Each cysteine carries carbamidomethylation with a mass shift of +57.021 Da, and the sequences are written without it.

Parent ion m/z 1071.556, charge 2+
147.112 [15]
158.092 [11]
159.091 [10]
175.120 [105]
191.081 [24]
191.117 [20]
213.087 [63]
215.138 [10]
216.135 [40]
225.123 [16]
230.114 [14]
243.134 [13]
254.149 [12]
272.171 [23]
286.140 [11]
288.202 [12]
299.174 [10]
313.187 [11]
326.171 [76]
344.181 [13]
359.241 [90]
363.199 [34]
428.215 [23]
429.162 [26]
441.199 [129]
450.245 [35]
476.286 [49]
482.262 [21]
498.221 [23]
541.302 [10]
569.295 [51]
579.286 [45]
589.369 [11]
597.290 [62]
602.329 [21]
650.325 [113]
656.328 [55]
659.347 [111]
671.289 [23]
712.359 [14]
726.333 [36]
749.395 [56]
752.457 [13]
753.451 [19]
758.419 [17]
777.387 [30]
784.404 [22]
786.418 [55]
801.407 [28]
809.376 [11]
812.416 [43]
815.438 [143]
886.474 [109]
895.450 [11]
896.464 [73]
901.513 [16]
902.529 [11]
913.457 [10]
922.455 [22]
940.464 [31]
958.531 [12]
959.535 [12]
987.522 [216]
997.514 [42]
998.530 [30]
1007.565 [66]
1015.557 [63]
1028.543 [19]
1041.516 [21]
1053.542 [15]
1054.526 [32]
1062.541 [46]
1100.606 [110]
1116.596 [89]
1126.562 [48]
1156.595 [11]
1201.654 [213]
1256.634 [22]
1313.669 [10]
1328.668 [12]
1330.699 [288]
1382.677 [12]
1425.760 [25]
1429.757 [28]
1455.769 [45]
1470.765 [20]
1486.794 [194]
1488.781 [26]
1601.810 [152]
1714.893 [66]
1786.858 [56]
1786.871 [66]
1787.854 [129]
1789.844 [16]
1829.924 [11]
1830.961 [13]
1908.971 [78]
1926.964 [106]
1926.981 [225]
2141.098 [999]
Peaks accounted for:
- 175.120: y1+
- 288.202: y2+
- 359.241: y3+
- 602.329: y6+
- 659.347: y7+
- 758.419: y8+
- 815.438: y9+
- 886.474: y10+
- 987.522: y11+
- 1100.606: y12+
- 1201.654: y13+
- 1330.699: y14+
- 1429.757: y15+
- 1486.794: y16+
- 1601.810: y17+
- 801.407: y17++
- 1714.893: y18+
- 1829.924: y19+
- 1926.981: y20+
- 216.135: b2+
- 313.187: b3+
- 428.215: b4+
- 541.302: b5+
- 656.328: b6+
- 812.416: b8+
- 1256.634: b12+
- 158.092: y1-NH3+
- 1313.669: y14-NH3+
- 1908.971: y20-H2O+
- 569.295: b11-H2O++
- 1062.541: precursor-H2O++
- 213.087: PD internal
- 215.138: TL internal
- 230.114: TAG internal
- 286.140: LDG internal
- 326.171: PDL internal
- 344.181: ETL internal
- 441.199: PDLD internal
- 498.221: PDLDG internal
- 597.290: PDLDGV internal
Top hit: SKPDLDGVETLTAGVGGADALR
Estimated confidence: 99%
Modified residues: none; Share of listed intensity explained: 50%; Bonds covered: 18 of 21; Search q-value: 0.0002; Organism: Streptomyces rimosus; Order not fixed by the main ion series: S1-K2, G17-D19

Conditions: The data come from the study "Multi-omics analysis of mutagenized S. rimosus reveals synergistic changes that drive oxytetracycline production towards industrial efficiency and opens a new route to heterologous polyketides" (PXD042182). Taxon: Streptomyces rimosus subsp. rimosus. Proteins were subjected to digestion with trypsin. What were the spectra measured on? Q Exactive HF. Fragment peaks have been charge-reduced to 1+ wherever their charge could be determined.